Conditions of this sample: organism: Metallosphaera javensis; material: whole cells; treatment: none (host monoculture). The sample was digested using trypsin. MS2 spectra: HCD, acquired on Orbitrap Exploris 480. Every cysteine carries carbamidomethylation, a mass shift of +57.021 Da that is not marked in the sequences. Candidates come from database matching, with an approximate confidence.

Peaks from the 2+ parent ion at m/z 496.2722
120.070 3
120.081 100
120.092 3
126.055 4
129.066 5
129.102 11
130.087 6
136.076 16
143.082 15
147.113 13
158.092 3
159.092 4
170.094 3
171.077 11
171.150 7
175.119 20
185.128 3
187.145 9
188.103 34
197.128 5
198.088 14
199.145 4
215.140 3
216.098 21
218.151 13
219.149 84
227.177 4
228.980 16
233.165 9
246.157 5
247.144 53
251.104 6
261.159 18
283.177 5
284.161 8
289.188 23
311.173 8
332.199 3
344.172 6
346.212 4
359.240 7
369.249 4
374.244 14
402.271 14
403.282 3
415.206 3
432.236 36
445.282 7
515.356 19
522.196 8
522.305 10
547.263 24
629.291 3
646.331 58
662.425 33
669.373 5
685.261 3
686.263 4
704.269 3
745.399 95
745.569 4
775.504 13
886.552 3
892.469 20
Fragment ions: 120.081 is imm F; 745.399 is y6; 219.149 is a2; 646.331 is y5; 247.144 is b2; 432.236 is y3; 547.263 is y4; 892.469 is y7; 175.119 is y1; 445.282 is b4; 171.150 is VV-CO internal; 344.172 is y2-NH3; 159.092 is imm W; 346.212 is b3; 199.145 is VV internal; 158.092 is y1-NH3; 415.206 is y3-NH3
What it could be: {"VFVVDAWR": 0.99}
Modifications: none | Chemical formula: C48H70N12O11 | Theoretical neutral mass: 990.5287 Da | Intensity explained: 54% | Cleavages seen: 6 of 7 | Order not fixed by the main ion series: A6-W7
Probably co-isolated: NTLFLIAAK, charge 2, m/z 495.80; its peaks: 147.113 is y1; 216.098 is b2; 218.151 is y2; 289.188 is y3; 402.271 is y4; 515.356 is y5; 662.425 is y6; 775.504 is y7